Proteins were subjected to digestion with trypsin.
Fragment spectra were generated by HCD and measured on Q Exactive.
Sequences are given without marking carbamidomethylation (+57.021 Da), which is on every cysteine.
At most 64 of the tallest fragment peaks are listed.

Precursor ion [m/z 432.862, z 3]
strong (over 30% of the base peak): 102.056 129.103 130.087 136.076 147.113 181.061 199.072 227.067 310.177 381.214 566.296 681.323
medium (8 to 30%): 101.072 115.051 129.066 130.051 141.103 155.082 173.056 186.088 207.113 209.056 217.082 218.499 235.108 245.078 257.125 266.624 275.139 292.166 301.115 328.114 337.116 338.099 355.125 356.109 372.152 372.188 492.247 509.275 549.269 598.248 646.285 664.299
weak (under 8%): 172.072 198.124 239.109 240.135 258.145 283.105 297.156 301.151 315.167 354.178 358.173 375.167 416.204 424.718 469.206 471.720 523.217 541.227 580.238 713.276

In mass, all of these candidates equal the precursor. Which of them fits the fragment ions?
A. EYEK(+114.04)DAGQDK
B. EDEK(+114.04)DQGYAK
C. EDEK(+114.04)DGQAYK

It's C: EDEK(+114.04)DGQAYK. b and y ions that find a matching peak: 2 for A, 5 for B and 7 for C.

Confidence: 99%
Ions assigned: 147.113 y1 +K; 310.177 y2 +Y; 381.214 y3 +A; 509.275 y4 +Q; 566.296 y5 +G; 681.323 y6 +D; 245.078 b2 +ED; 129.103 y1-H2O; 130.087 y1-NH3; 292.166 y2-H2O; 492.247 y4-NH3; 549.269 y5-NH3; 275.139 y5-NH3++; 664.299 y6-NH3; 227.067 b2-H2O; 356.109 b3-H2O; 598.248 b4-H2O; 713.276 b5-H2O; 102.056 a1; 217.082 a2; 173.056 internal DG; 186.088 internal GQ; 207.113 internal AY-CO; 235.108 internal AY; 257.125 internal GQA; 301.115 internal DGQ; 354.178 internal EK(+114.04)-H2O; 358.173 internal K(+114.04)D; 372.152 internal DGQA; 372.188 internal EK(+114.04); 101.072 imm Q; 136.076 imm Y